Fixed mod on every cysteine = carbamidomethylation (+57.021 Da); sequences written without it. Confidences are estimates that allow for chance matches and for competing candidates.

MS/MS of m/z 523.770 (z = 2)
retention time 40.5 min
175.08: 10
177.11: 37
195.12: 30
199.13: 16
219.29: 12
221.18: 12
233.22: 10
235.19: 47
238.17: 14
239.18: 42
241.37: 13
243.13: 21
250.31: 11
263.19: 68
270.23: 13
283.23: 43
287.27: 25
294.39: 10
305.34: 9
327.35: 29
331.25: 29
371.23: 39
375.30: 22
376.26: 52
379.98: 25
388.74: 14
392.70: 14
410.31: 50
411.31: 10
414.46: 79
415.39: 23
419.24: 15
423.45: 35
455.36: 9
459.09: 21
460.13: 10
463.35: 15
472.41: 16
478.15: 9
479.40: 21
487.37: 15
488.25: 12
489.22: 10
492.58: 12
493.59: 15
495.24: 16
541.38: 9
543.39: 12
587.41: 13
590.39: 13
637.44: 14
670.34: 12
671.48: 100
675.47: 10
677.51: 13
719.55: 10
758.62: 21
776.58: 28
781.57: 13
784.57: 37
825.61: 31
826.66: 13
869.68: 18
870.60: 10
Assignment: no confident match
Neutral mass: 1045.525 Da

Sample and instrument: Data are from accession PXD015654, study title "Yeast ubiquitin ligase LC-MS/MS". Material from Saccharomyces cerevisiae was analysed. SILAC light/heavy Lys/Arg cultures mixed 1:1, glass-bead lysis under denaturing conditions, Ni-NTA enrichment of ubiquitin conjugates, 10% SDS-PAGE gel slices, in-gel trypsin digestion; LC-MS/MS on LTQ Orbitrap Velos. Sample conditions: material: cells; medium: synthetic complete medium (SILAC light/heavy); time: early logarithmic phase. Proteins were proteolysed with trypsin. Fragmentation was carried out by CID, with LTQ Orbitrap Velos as the instrument. Fragments were measured at unit resolution, so match them within 0.5 m/z.